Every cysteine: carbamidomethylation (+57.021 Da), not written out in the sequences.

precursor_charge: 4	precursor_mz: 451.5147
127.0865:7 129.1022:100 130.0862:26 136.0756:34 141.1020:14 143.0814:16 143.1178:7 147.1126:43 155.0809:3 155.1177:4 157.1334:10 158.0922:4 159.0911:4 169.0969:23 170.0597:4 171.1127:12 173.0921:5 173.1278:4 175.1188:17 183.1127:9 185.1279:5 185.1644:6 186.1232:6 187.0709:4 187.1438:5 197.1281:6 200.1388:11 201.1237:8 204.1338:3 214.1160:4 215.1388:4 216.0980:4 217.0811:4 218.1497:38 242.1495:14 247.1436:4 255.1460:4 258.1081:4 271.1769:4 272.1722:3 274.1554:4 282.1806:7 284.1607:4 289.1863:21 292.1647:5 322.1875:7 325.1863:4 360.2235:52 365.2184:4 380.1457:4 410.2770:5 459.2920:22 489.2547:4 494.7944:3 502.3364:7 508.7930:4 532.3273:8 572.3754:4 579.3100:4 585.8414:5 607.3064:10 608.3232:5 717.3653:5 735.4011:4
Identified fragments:
- 129.1022: y1-H2O
- 130.0862: y1-NH3
- 136.0756: imm Y
- 147.1126: y1
- 200.1388: y2-H2O
- 201.1237: y2-NH3
- 214.1160: int. AAA
- 218.1497: y2
- 242.1495: int. VAA
- 271.1769: y3-H2O
- 274.1554: b2-H2O
- 282.1806: int. PAL
- 289.1863: y3
- 292.1647: b2
- 360.2235: y4
- 380.1457: int. YSE
- 410.2770: int. KPAL
- 459.2920: y5
- 508.7930: b9++
- 572.3754: y6
- 579.3100: a5
- 607.3064: b5
- 735.4011: b6
Leading candidate: KYSEVKPALTNLVAAAK
Est. probability: 99%
Modifications: none
Elemental formula: C82H139N21O24
Explained intensity: 62%
Bonds covered: 10 of 16
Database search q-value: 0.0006
Measured neutral mass: 1802.030 Da

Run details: Peptides were produced with trypsin as the protease. MS2 fragmentation method: HCD.